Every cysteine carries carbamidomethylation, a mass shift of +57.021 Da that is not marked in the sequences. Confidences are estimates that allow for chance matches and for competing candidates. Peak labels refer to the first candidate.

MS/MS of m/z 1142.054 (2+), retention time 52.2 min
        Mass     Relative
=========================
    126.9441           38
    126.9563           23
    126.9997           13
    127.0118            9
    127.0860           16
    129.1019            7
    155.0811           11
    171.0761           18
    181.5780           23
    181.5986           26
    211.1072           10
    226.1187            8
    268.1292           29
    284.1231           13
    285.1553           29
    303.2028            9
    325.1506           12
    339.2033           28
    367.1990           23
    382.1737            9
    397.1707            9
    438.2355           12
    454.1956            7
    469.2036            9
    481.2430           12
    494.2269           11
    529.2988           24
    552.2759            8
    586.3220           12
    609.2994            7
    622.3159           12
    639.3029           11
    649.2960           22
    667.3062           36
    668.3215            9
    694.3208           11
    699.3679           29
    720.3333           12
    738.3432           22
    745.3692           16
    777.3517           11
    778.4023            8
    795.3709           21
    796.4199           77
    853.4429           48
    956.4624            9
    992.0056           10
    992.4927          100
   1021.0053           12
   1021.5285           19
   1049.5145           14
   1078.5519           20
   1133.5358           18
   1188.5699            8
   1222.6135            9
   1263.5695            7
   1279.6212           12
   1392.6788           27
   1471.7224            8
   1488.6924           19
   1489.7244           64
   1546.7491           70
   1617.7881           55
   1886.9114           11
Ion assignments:
129.1019 y(1)-18
303.2028 y(3)
649.2960 b(8)-18
667.3062 b(8)
720.3333 b(9)-18
738.3432 b(9)
777.3517 b(10)-18
778.4023 y(8)-17
795.3709 b(10)
992.0056 y(23)^2
1133.5358 p-17^2
1263.5695 b(16)
1471.7224 y(17)-17
1488.6924 b(19)
Top hit: GEGGPP[+15.9949]GVAGPP[+15.9949]GGSGPAGPP[+15.9949]GPQGVK
Confidence: very weak
Precursor neutral mass: 2282.093 Da

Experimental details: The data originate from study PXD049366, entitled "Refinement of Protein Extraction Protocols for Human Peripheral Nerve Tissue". The analysed material came from Homo sapiens. Sample details: material: sural nerve tissue, fresh frozen; extract: 8 M urea, Bioruptor sonication. Digested with trypsin. Note that the data were acquired on Orbitrap Eclipse with HCD fragmentation.